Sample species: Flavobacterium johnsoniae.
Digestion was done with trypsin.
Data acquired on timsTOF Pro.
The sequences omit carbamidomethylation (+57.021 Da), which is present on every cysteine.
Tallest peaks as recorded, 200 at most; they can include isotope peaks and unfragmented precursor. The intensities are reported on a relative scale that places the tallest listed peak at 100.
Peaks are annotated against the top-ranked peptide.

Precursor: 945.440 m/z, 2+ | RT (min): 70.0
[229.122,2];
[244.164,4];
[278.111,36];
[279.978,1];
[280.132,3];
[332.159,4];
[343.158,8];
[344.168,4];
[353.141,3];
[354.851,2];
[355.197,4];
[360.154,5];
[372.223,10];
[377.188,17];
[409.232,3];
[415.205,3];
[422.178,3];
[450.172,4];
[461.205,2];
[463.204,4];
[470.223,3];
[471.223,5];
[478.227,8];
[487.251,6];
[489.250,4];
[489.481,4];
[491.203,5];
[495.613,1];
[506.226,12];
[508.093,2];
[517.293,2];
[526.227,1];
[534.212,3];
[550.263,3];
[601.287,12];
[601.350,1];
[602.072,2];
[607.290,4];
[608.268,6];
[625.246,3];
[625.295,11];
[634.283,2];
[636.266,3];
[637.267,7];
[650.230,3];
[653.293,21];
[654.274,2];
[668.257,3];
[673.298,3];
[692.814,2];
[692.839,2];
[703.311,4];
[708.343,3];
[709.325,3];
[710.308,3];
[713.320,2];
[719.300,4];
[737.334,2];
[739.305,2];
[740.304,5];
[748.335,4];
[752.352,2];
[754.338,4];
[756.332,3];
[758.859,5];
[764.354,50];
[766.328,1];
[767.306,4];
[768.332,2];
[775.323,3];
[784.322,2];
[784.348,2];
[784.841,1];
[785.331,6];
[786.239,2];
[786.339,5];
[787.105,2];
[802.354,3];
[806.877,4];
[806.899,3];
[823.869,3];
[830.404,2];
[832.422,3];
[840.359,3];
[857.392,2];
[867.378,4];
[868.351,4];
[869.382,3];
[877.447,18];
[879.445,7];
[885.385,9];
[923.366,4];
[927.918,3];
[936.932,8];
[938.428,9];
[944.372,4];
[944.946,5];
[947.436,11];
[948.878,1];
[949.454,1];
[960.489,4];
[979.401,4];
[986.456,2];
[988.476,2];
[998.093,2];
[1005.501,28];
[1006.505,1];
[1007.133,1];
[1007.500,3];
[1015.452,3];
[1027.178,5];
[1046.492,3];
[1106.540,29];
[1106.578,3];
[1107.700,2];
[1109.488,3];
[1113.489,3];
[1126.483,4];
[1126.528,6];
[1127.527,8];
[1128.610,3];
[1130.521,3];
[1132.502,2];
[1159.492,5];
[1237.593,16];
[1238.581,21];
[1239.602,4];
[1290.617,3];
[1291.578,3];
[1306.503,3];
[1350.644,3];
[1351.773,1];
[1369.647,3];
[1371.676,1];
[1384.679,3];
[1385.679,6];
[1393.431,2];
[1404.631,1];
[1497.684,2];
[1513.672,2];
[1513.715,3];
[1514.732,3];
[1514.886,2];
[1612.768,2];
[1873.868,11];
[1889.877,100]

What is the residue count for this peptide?
Number of residues: 15.

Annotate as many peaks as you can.
244.164 -> y2+; 372.223 -> y3+; 487.251 -> y4+; 601.287 -> y5+; 764.354 -> y6+; 877.447 -> y7+; 1005.501 -> y8+; 1106.540 -> y9+; 1237.593 -> y10+; 1384.679 -> y11+; 692.839 -> y11++; 1513.715 -> y12+; 1612.768 -> y13+; 806.877 -> y13++; 278.111 -> b2+; 377.188 -> b3+; 506.226 -> b4+; 653.293 -> b5+; 784.322 -> b6+; 885.385 -> b7+; 1126.528 -> b9+; 355.197 -> y3-NH3+; 470.223 -> y4-NH3+; 988.476 -> y8-NH3+; 748.335 -> y12-H2O++; 360.154 -> b3-NH3+; 636.266 -> b5-NH3+; 766.328 -> b6-H2O+; 767.306 -> b6-NH3+; 867.378 -> b7-H2O+; 868.351 -> b7-NH3+; 1109.488 -> b9-NH3+; 478.227 -> a4+; 625.295 -> a5+; 857.392 -> a7+; 936.932 -> parent-NH3++; 1889.877 -> parent+; 1006.505 -> y8+ 13C; 1127.527 -> b9+ 13C

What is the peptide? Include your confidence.
YNVEFMTQIYNDQPK (almost certain, 99%)

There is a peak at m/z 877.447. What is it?
The peak at m/z 877.447 belongs to y7+, i.e. the last 7 residues (IYNDQPK), charge 1+.

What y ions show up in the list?
y2, y3, y4, y5, y6, y7, y8, y9, y10, y11, y12 and y13.